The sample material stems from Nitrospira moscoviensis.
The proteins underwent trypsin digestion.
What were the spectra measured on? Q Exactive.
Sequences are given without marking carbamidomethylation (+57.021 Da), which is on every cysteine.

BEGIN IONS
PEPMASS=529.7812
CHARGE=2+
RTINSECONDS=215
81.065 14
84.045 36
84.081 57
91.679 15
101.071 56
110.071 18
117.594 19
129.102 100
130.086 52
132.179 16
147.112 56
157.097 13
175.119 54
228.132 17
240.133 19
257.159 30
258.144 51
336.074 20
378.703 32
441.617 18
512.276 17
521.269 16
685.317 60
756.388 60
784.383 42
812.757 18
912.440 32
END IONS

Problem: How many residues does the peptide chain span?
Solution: Residues: 9.

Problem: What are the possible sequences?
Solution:
1. VGERDQVQK (confidence 0.99)

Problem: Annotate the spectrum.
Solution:
ion	m/z
imm E-18	84.045
imm K-17	84.081
imm Q	101.071
a2	129.102
y1-17	130.086
y1	147.112
b2	157.097
int. QV	228.132
y2-18	257.159
a3	258.144
y6-17^2	378.703
b6	685.317
y6-17	756.388
b7	784.383
b8	912.440